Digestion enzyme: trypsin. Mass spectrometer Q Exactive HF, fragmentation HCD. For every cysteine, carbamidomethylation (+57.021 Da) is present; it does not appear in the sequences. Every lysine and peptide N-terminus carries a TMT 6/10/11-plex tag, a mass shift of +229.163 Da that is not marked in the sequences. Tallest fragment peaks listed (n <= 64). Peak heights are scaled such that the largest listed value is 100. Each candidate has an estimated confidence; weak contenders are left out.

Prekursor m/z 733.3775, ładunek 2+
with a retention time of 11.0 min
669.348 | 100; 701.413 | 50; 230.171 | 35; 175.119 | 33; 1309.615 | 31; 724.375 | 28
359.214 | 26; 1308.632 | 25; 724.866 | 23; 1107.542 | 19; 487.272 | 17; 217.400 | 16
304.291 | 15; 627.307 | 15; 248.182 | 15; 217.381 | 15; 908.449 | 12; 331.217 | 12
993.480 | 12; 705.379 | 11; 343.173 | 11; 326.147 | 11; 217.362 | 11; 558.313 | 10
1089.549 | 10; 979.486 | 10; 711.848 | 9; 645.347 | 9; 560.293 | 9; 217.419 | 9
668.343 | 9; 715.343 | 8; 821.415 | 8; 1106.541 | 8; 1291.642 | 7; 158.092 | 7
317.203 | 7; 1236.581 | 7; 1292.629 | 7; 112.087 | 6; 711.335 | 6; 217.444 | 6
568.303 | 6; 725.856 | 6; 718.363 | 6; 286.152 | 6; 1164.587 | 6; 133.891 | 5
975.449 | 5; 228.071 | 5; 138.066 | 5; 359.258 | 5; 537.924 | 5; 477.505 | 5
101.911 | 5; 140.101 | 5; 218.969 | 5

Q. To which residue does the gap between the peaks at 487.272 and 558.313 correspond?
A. The gap comes to 71.041. The residue that fits is alanine (A), residue mass 71.037.

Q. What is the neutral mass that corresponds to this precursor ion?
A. The calculation (m/z − 1.00728) × 2 returns 1464.740 Da.

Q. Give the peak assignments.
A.
* 112.087 = R-NH3 immonium
* 158.092 = y1-NH3
* 175.119 = y1
* 230.171 = tag ion
* 286.152 = y2-NH3
* 331.217 = a1
* 343.173 = y3-NH3
* 359.214 = b1
* 487.272 = b2
* 558.313 = b3
* 645.347 = b4
* 715.343 = b5-NH3
* 724.375 = precursor-H2O++
* 724.866 = precursor-NH3++
* 821.415 = y8
* 908.449 = y9
* 975.449 = b8-H2O
* 979.486 = y10
* 993.480 = b8
* 1089.549 = y11-H2O
* 1106.541 = b9
* 1107.542 = y11
* 1291.642 = b11

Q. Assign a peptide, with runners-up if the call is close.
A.
#1 EQASSSSSLGQR (0.99)

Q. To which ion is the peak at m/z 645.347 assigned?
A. What appears at m/z 645.347 is b4, namely the first 4 residues (EQAS), charge 1+.

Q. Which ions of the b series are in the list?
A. b1, b2, b3, b4, b8, b9 and b11.